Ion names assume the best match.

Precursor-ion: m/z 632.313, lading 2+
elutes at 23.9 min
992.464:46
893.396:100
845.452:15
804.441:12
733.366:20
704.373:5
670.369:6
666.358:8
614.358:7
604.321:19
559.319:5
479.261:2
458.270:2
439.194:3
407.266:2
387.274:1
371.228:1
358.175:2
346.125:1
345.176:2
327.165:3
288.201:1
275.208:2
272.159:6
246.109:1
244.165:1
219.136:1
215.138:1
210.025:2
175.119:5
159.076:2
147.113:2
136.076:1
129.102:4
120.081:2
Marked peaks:
ion	m/z
y1 +R	175.119
y2 +L	288.201
y3 +V	387.274
y5 +GC(cam)	604.321
y6 +E	733.366
y7 +C(cam)	893.396
y8 +V	992.464
b2 +SA	159.076
b3 +L	272.159
b4 +V	371.228
a3	244.165
Best match: SALVC(cam)EGC(cam)VLR [99%]
Modifications: carbamidomethylation on C5 and carbamidomethylation on C8
Theoretical neutral mass: 1262.6111 Da
Bond coverage: 8 of 10
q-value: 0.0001
Observed mass: 1262.611 Da

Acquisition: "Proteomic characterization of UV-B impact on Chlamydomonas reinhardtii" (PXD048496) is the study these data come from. The biological source of the sample is Chlamydomonas reinhardtii. Sample conditions: material: cells, membrane-enriched pellet; treatment: UV-B; time: 16 h; medium: High Salt Medium. Proteolysis was carried out with trypsin. What were the spectra measured on? Q Exactive HF.